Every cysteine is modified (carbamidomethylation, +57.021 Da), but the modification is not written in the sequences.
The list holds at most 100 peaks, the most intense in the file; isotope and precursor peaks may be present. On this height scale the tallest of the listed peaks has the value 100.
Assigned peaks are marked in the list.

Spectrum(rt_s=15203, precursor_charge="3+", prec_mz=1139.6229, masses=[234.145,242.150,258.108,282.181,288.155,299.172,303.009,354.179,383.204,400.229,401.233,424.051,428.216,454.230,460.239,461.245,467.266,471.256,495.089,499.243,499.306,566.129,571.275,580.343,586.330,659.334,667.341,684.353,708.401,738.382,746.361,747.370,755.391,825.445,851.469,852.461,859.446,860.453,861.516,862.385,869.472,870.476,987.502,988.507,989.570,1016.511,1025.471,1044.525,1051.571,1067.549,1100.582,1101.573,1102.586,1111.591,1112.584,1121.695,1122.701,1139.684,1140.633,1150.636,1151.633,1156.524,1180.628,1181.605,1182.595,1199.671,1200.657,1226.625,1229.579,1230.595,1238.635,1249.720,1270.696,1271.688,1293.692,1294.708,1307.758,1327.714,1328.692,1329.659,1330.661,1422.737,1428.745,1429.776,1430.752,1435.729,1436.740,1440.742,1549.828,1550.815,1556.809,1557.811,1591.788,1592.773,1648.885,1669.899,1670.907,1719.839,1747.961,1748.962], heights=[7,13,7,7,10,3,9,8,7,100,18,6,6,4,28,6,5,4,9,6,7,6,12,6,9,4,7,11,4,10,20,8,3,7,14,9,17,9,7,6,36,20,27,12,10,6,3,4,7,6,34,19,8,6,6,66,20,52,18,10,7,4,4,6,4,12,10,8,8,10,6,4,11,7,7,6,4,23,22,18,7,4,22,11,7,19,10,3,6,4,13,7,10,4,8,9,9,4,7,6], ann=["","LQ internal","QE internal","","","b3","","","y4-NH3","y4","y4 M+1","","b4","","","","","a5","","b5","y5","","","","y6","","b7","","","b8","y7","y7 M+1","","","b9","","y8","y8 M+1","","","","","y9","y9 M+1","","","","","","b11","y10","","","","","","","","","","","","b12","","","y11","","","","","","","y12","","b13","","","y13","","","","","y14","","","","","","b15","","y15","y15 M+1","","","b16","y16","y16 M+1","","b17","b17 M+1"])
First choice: LGQEAPAALSELLQQVVLQTGAVLQLCSVPGAR
Match probability: 0.99
PTMs: only the fixed ones
Elemental formula: C149H254N42O47S
Precursor error: -0.8 ppm
Species: Homo sapiens
Order not shown by the fragments: L1-Q3, P6-A7, S10-E11, P30-R33

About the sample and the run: The sample was sourced from Homo sapiens. Recorded for this sample: material: high-grade serous ovarian tumour tissue; clinical group: high-grade serous ovarian cancer. Proteins were digested with trypsin. Frag. method: HCD.